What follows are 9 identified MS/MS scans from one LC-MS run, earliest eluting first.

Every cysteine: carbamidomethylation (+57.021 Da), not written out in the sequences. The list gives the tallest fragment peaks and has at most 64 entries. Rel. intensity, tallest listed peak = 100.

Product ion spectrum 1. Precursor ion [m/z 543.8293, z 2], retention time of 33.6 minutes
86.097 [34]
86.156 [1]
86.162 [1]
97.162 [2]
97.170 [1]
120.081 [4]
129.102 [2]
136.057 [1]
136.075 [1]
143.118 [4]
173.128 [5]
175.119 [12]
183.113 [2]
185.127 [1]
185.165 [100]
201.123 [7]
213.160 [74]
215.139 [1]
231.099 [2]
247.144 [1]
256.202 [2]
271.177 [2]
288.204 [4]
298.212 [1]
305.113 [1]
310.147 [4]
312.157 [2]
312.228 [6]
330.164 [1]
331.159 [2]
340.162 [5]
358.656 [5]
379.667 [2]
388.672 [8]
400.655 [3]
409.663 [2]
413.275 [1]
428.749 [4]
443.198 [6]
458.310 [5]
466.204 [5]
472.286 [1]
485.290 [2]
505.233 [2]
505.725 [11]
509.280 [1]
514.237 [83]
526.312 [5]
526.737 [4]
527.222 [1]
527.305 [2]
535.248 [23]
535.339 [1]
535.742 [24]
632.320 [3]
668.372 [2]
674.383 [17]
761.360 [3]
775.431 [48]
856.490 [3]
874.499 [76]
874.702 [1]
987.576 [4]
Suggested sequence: VIVTESGIIR (0.99)
Annotation:
  86.097 immonium L/I
  173.128 internal VT-28
  175.119 y1
  183.113 internal VT-18
  185.165 a2
  201.123 internal VT
  213.160 b2
  231.099 internal TE
  271.177 y2-17
  288.204 y2
  312.157 internal VTE-18
  312.228 b3
  330.164 internal VTE
  413.275 b4
  428.749 y8-18^2+
  458.310 y4
  485.290 y9-18^2+
  674.383 y6
  775.431 y7
  856.490 y8-18
  874.499 y8
  987.576 y9

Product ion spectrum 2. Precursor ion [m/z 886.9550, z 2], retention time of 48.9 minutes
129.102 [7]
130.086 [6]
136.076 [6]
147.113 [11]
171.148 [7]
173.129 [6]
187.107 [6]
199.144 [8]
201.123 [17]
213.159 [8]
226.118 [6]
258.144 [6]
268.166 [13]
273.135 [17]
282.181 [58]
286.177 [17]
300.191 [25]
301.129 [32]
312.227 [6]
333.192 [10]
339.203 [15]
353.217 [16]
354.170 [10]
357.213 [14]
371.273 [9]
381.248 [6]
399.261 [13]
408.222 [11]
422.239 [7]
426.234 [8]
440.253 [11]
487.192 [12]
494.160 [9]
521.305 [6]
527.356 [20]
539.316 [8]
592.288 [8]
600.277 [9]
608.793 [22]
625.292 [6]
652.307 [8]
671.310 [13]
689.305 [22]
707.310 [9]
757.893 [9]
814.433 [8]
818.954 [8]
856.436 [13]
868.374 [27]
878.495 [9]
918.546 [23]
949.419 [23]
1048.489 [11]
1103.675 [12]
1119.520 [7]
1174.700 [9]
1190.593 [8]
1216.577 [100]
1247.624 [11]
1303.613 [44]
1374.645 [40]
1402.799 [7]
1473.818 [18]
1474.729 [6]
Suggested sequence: LSVVASPAVNQDQMWK (0.99)
Annotation:
  129.102 y1-18
  130.086 y1-17
  147.113 y1
  171.148 internal VV-28
  173.129 a2
  187.107 internal SV
  199.144 internal VV
  201.123 b2
  258.144 internal VAS
  268.166 internal PAV
  282.181 b3-18
  286.177 internal SVV
  300.191 b3
  333.192 y2
  357.213 internal SVVA
  381.248 b4-18
  399.261 b4
  539.316 b6-18
  592.288 y4
  600.277 y10-17^2+
  608.793 y10^2+
  625.292 internal PAVNQD
  652.307 y11^2+
  689.305 y5-18
  949.419 y7
  1048.489 y8
  1119.520 y9
  1216.577 y10
  1303.613 y11
  1374.645 y12

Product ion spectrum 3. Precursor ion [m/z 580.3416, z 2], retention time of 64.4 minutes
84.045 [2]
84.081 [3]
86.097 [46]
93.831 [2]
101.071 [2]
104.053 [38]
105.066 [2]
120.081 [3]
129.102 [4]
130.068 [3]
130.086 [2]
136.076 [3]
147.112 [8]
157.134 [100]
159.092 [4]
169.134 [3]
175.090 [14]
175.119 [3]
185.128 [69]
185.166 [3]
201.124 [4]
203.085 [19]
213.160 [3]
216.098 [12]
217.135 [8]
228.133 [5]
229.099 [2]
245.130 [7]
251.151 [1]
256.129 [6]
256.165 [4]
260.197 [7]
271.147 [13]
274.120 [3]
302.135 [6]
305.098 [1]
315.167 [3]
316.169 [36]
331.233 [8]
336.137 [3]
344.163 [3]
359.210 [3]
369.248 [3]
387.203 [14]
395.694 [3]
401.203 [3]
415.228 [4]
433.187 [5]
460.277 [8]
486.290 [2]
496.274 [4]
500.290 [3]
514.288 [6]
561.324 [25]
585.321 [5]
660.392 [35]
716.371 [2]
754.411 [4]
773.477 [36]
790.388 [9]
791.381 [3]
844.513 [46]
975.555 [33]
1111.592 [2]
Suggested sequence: ALMALVTEALK (0.99)
Annotation:
  84.045 immonium E-18
  84.081 immonium K-17
  86.097 immonium L/I
  104.053 immonium M
  129.102 y1-18
  130.086 y1-17
  147.112 y1
  157.134 a2
  175.090 internal MA-28
  185.128 b2
  185.166 internal LV-28
  201.124 internal VT
  203.085 internal MA
  213.160 internal LV
  217.135 internal LM-28
  245.130 internal LM
  260.197 y2
  302.135 internal TEA
  316.169 b3
  331.233 y3
  359.210 a4
  387.203 b4
  401.203 internal VTEA
  460.277 y4
  500.290 b5
  561.324 y5
  660.392 y6
  773.477 y7
  844.513 y8
  975.555 y9

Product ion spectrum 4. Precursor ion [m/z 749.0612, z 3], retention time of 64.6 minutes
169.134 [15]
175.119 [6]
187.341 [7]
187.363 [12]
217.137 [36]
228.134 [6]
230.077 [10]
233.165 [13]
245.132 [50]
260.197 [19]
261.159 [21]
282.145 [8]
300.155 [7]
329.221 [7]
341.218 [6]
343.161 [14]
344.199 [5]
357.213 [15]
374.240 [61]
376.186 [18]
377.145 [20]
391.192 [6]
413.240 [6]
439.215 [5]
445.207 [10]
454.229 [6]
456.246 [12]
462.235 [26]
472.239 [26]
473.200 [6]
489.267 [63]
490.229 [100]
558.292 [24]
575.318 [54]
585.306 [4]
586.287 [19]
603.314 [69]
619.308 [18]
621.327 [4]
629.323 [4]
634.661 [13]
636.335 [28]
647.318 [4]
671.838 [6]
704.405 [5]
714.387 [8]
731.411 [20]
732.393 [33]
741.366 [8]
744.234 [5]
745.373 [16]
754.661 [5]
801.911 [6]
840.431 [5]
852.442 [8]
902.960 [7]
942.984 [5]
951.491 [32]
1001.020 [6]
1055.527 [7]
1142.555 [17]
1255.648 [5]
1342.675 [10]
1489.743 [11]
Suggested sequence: IMVPTTIFSISSQVNHVTDR (0.99)
Annotation:
  175.119 y1
  217.137 a2
  245.132 b2
  282.145 internal PTT-18
  300.155 internal PTT
  344.199 b3
  391.192 y3
  413.240 internal PTTI
  619.308 y11-18^2+
  634.661 y17^3+
  671.838 y12^2+
  741.366 y6
  745.373 y13^2+
  801.911 y14^2+
  840.431 y7
  852.442 y15^2+
  902.960 y16^2+
  942.984 y17-17^2+
  951.491 y17^2+
  1001.020 y18^2+
  1055.527 y9
  1142.555 y10
  1255.648 y11
  1342.675 y12
  1489.743 y13

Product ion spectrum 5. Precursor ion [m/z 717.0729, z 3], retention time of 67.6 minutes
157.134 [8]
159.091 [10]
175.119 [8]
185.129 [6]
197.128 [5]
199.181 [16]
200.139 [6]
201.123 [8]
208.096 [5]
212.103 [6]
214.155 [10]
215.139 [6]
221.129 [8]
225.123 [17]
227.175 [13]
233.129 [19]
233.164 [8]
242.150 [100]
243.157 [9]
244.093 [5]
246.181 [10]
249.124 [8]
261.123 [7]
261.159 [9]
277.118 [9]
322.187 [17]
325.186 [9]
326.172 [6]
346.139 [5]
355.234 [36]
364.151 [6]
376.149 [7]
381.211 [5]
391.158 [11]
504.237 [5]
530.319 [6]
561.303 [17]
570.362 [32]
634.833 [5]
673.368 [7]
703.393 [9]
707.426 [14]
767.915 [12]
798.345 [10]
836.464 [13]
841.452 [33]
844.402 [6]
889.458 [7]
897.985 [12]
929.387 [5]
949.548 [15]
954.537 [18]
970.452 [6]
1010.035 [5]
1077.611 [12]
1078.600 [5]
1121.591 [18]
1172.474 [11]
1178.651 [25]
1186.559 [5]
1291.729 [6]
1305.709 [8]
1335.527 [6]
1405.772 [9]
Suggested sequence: IQLIFENLTQLEHPNIVK (0.99)
Annotation:
  197.128 internal LT-18
  199.181 internal LI-28
  212.103 internal PN
  214.155 a2
  215.139 internal LT
  225.123 b2-17
  227.175 internal LI
  233.164 internal IF-28
  242.150 b2
  244.093 internal EN
  246.181 y2
  249.124 internal FE-28
  261.159 internal IF
  277.118 internal FE
  325.186 internal PNI
  355.234 b3
  391.158 internal FEN
  570.362 y5
  703.393 y12^2+
  707.426 y6
  767.915 y13^2+
  836.464 y7
  841.452 y14^2+
  897.985 y15^2+
  949.548 y8
  954.537 y16^2+
  1077.611 y9
  1178.651 y10
  1291.729 y11
  1405.772 y12

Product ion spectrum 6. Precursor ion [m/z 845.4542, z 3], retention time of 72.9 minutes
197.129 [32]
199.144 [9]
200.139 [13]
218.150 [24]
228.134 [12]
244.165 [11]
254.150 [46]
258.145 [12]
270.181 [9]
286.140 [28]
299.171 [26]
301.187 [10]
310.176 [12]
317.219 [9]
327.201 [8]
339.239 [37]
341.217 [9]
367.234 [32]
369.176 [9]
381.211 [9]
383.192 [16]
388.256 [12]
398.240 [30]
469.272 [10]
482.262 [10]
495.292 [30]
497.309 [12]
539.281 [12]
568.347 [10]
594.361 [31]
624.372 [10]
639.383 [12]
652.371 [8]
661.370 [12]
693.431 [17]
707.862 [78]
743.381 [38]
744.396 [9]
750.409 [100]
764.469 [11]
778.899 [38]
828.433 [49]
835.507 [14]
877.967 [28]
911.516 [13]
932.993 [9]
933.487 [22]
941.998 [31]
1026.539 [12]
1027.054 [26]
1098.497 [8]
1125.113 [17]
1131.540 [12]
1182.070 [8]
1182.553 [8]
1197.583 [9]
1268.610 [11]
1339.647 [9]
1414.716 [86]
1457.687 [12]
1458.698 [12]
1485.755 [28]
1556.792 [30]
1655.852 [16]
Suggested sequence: DGLPVGIQVVAAPYQDHLCIAVAK (0.99)
Annotation:
  197.129 internal PV
  199.144 internal VV
  200.139 y2-18
  218.150 y2
  228.134 internal QV
  254.150 internal PVG
  258.145 a3
  270.181 internal VGI
  286.140 b3
  299.171 internal GIQ
  317.219 y3
  327.201 internal QVV
  341.217 internal IQV
  367.234 internal GLPV
  383.192 b4
  388.256 y4
  398.240 internal VGIQ
  482.262 b5
  495.292 internal PVGIQ
  539.281 b6
  594.361 internal PVGIQV
  624.372 a7
  652.371 b7
  661.370 y6
  707.862 y12^2+
  743.381 y13^2+
  750.409 y21^3+
  778.899 y14^2+
  828.433 y15^2+
  877.967 y16^2+
  911.516 y8
  932.993 y17-18^2+
  933.487 y17-17^2+
  941.998 y17^2+
  1026.539 y9
  1027.054 y19^2+
  1125.113 y21^2+
  1414.716 y12
  1485.755 y13
  1556.792 y14
  1655.852 y15

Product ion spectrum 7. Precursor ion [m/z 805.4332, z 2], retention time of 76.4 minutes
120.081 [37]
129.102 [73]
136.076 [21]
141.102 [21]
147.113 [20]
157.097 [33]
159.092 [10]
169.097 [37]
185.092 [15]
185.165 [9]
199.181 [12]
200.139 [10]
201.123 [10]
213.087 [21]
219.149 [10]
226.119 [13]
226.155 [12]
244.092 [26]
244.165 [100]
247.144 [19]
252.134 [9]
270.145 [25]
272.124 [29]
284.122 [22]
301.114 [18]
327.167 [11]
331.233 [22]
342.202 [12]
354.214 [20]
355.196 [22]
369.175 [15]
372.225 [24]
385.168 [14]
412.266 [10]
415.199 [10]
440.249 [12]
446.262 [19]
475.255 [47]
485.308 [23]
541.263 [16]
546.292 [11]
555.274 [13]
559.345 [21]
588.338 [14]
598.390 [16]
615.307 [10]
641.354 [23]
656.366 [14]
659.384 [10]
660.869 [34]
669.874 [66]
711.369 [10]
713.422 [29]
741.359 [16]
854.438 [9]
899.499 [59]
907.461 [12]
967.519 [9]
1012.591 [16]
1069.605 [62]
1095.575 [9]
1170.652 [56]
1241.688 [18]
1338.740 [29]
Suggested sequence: GVDPATGLWDIIQPK (0.99)
Annotation:
  129.102 a2
  141.102 internal PA-28
  147.113 y1
  157.097 b2
  159.092 immonium W
  169.097 internal PA
  185.092 internal DP-28
  213.087 internal DP
  226.119 internal QP
  226.155 y2-18
  244.165 y2
  252.134 internal PAT-18
  270.145 internal PAT
  272.124 b3
  284.122 internal DPA
  327.167 internal PATG
  342.202 internal DII
  354.214 y3-18
  355.196 y3-17
  369.175 b4
  372.225 y3
  415.199 internal LWD
  440.249 internal PATGL
  485.308 y4
  541.263 b6
  598.390 y5
  660.869 y12-18^2+
  669.874 y12^2+
  711.369 b8
  713.422 y6
  899.499 y7
  1012.591 y8
  1069.605 y9
  1170.652 y10
  1241.688 y11
  1338.740 y12

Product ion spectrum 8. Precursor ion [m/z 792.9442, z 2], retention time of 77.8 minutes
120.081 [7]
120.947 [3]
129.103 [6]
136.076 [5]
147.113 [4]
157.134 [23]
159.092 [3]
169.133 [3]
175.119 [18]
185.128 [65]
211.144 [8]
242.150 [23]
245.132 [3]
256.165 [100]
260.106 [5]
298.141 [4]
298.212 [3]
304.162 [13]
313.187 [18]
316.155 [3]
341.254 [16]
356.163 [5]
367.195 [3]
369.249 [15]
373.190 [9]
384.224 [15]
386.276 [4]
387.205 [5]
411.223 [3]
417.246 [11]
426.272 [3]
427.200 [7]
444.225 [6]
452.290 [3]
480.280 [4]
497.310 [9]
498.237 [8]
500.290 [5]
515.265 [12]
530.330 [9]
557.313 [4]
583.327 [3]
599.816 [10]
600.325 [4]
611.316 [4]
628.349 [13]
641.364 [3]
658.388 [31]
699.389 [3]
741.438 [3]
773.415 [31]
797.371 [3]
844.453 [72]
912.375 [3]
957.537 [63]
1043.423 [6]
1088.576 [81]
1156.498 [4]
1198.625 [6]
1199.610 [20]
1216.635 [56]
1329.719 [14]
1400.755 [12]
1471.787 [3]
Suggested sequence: IAALQMLADQLIER (0.99)
Annotation:
  157.134 a2
  175.119 y1
  185.128 b2
  242.150 internal LQ
  245.132 internal ML
  256.165 b3
  260.106 internal QM
  304.162 y2
  313.187 internal ALQ
  341.254 a4
  369.249 b4
  373.190 internal LQM
  384.224 internal AALQ
  417.246 y3
  444.225 internal ALQM
  480.280 b5-17
  497.310 b5
  530.330 y4
  599.816 y10-18^2+
  611.316 b6-17
  628.349 b6
  641.364 y5-17
  658.388 y5
  741.438 b7
  773.415 y6
  844.453 y7
  957.537 y8
  1088.576 y9
  1198.625 y10-18
  1199.610 y10-17
  1216.635 y10
  1329.719 y11
  1400.755 y12
  1471.787 y13

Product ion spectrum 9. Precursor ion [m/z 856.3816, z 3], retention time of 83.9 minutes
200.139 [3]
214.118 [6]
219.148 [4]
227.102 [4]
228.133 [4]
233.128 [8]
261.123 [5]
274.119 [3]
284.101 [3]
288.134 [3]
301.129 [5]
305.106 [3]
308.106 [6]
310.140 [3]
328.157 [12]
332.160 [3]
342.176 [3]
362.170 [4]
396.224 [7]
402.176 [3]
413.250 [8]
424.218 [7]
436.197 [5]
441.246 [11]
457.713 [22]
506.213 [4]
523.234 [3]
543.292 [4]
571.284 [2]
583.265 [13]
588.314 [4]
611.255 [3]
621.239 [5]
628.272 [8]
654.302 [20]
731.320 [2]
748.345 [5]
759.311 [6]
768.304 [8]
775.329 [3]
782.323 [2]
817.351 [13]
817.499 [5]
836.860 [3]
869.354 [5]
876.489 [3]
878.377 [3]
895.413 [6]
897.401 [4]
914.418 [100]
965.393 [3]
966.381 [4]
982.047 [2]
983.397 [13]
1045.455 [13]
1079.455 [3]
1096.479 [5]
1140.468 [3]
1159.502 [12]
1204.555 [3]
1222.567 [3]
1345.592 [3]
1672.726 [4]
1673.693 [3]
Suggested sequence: GGVNIFCFPETWNMPYAFCTR (0.99)
Annotation:
  200.139 internal NI-28
  214.118 b3
  227.102 internal PE
  228.133 internal NI
  233.128 internal PY-28
  261.123 internal PY
  288.134 internal TW
  301.129 internal WN
  308.106 internal FC
  328.157 b4
  332.160 internal PYA
  402.176 internal TWN
  413.250 a5
  424.218 b5-17
  436.197 y3
  441.246 b5
  457.713 y7^2+
  523.234 y8^2+
  571.284 b6-17
  583.265 y4
  588.314 b6
  628.272 internal PETWN
  654.302 y5
  731.320 b7-17
  748.345 b7
  759.311 internal PETWNM
  836.860 y13^2+
  895.413 b8
  914.418 y7
  1045.455 y8
  1159.502 y9
  1204.555 b11-18
  1345.592 y10
  1672.726 y13

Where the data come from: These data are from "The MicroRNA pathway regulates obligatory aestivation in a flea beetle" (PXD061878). In terms of species, the sample is from Psylliodes chrysocephalus. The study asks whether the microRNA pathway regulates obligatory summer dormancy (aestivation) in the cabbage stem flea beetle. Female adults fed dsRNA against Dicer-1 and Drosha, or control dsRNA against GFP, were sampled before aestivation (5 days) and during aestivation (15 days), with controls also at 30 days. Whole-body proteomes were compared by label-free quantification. Experimental condition: material: whole body, adult females (pool of 4). The protein sample was treated with trypsin for digestion. Data were collected with HCD fragmentation on Q Exactive.